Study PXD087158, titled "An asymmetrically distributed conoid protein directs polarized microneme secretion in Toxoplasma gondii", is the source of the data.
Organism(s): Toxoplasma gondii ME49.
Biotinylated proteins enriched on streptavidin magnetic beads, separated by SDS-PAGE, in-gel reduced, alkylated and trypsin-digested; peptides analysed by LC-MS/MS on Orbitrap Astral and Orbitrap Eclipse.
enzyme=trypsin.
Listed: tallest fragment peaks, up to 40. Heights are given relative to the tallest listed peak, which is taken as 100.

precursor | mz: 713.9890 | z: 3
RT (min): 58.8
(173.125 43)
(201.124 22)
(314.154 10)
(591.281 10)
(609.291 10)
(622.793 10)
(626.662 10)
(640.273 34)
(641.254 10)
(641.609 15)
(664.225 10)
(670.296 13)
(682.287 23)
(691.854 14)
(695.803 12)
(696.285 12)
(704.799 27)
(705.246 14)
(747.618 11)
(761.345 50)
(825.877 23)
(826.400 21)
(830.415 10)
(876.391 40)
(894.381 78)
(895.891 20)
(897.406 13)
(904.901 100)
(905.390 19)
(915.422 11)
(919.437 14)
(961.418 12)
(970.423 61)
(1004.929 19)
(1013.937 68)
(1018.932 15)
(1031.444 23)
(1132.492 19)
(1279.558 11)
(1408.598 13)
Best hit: LSMGTELEFTHPDMSSAMR
Certainty: almost certain, 99%
Molecular formula: C89H142N24O31S3
Precursor error: +0.8 ppm
Bond coverage: 10 of 18
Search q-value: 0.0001
From protein: Eukaryotic porin, putative (TGME49_218280, A0A125YIH2)
Position in protein: 382-400
Taxon: Toxoplasma gondii
Precursor neutral mass: 2138.945 Da
Fragment matches:
(173.125 43) n/a
(201.124 22) b2
(314.154 10) b3-H2O
(591.281 10) n/a
(609.291 10) n/a
(622.793 10) n/a
(626.662 10) n/a
(640.273 34) n/a
(641.254 10) n/a
(641.609 15) n/a
(664.225 10) n/a
(670.296 13) n/a
(682.287 23) n/a
(691.854 14) n/a
(695.803 12) y12-H2O^2
(696.285 12) y12-NH3^2
(704.799 27) y12^2
(705.246 14) n/a
(747.618 11) n/a
(761.345 50) y13^2
(825.877 23) n/a
(826.400 21) n/a
(830.415 10) n/a
(876.391 40) y15^2
(894.381 78) y8
(895.891 20) y16-H2O^2
(897.406 13) n/a
(904.901 100) y16^2
(905.390 19) n/a
(915.422 11) n/a
(919.437 14) n/a
(961.418 12) y17-H2O^2
(970.423 61) y17^2
(1004.929 19) y18-H2O^2
(1013.937 68) y18^2
(1018.932 15) n/a
(1031.444 23) y9
(1132.492 19) y10
(1279.558 11) y11
(1408.598 13) y12